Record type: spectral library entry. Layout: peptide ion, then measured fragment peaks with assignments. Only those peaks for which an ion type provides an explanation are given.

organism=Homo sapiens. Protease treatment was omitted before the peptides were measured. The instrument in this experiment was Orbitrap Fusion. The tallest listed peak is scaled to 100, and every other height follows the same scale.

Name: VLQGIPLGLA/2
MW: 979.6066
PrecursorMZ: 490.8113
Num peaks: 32
84.044 3 imm. Q-NH3
86.096 88 imm. L/I
90.055 5 y1
101.071 5 imm. Q
143.118 8 internal GI-CO
171.112 9 internal GI
183.149 14 internal IP-CO
185.165 8 a2
186.087 6 internal QG
203.139 7 y2
211.144 7 internal IP
213.160 7 b2
242.150 8 y3-H2O
260.161 3 y3
268.166 17 internal GIP
299.171 13 internal LQG
341.218 5 b3
370.245 2 a4
381.214 5 b4-NH3
381.250 10 internal GIPL
398.240 18 b4
412.256 4 internal LQGI
470.298 100 y5
483.329 15 a5
494.299 6 b5-NH3
511.324 59 b5
608.380 5 b6
640.403 2 y7
721.461 5 b7
750.489 7 a8
778.483 67 b8
891.564 23 b9
P(correct): 99%

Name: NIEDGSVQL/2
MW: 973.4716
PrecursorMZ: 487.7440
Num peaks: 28
84.044 38 imm. E-H2O
86.096 68 imm. L/I
87.055 4 a1
88.039 7 imm. D
101.071 30 imm. Q
132.102 60 y1
200.140 72 a2
228.135 42 b2
242.151 37 y2-H2O
243.135 44 y2-NH3
260.161 30 y2
357.178 11 b3
359.230 4 y3
389.131 4 internal EDGS
472.205 7 b4
512.201 4 b5-NH3
529.227 7 b5
598.249 31 b6-H2O
616.258 48 b6
618.311 4 y6
687.331 10 a7
697.316 66 b7-H2O
715.327 55 b7
747.352 24 y7
825.375 11 b8-H2O
826.365 8 b8-NH3
843.385 100 b8
974.482 23 prec
P(correct): 99%

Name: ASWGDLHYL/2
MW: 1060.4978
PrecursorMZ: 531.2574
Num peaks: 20
86.096 39 imm. L/I
88.039 3 imm. D
110.071 31 imm. H
132.102 4 y1
136.076 8 imm. Y
159.077 10 b2
159.092 41 imm. W
229.119 5 internal DL
251.151 7 internal LH
295.166 4 y2
301.131 5 internal HY
327.146 9 b3-H2O
423.200 6 internal GDLH
432.225 8 y3
522.251 11 prec-H2O++
545.311 10 y4
660.338 5 y5
717.357 55 y6
903.435 100 y7
990.471 15 y8
P(correct): 99%